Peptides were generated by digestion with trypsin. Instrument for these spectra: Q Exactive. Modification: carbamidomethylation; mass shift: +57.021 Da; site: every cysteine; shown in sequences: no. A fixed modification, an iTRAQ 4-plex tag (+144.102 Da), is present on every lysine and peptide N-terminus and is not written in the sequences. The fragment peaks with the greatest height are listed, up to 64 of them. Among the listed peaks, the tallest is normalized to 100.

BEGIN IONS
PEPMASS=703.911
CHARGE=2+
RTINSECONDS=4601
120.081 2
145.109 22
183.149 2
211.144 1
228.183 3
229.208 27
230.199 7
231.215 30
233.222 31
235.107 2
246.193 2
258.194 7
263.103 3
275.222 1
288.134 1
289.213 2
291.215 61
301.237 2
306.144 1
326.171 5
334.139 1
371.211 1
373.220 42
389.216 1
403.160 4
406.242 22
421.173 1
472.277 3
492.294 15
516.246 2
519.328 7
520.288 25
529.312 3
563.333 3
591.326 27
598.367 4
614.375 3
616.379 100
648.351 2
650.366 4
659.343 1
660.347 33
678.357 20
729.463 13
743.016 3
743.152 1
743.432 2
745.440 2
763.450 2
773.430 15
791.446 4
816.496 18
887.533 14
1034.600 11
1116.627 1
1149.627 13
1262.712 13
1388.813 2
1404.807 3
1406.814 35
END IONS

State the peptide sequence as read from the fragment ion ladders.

For the precursor at m/z 703.911 in charge state 2+, the neutral mass is 1405.807 Da.

For the y series, read from the C-terminus and start from water plus a proton (19.018):
y1 291.215: +272.197 = K(+144.10)
y2 406.242: +115.027 = D
y3 519.328: +113.086 = L/I
y4 616.379: +97.051 = P
y5 729.463: +113.084 = L/I
y6 816.496: +87.033 = S
y7 887.533: +71.037 = A
y8 1034.600: +147.067 = F
y9 1149.627: +115.027 = D
Intact peptide (MH+) less the final y ion: 257.19 = L/I with the terminal +144.10

b ladder, read from the N-terminal end, beginning with a proton (1.007):
b1 258.194: +257.187 = L/I with the terminal +144.10
b2 373.220: +115.026 = D
b3 520.288: +147.068 = F
b4 591.326: +71.038 = A
b5 678.357: +87.031 = S
b6 791.446: +113.089 = L/I

Sequence matched: IDFASLPLDK (theoretical mass 1405.806 Da). Telling L from I takes more than these masses.

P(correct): 99%
Peak assignments:
y1 291.215
y2 406.242
y3 519.328
y4 616.379
y5 729.463
y6 816.496
y7 887.533
y8 1034.600
y9 1149.627
b1 258.194
b2 373.220
b3 520.288
b4 591.326
b5 678.357
b6 791.446
y2-NH3 389.216
y4-H2O 598.367
b5-H2O 660.347
b6-H2O 773.430
a1 230.199
a3 492.294
a4 563.333
a5 650.366
a6 763.450
parent 1406.814
internal-LP-CO 183.149
internal-LP 211.144
internal-DF-CO 235.107
internal-DF 263.103
internal-FAS-H2O 288.134
internal-FAS 306.144
internal-PLD 326.171
internal-DFA 334.139
internal-DFAS 421.173
imm(F) 120.081
cleaved tag 145.109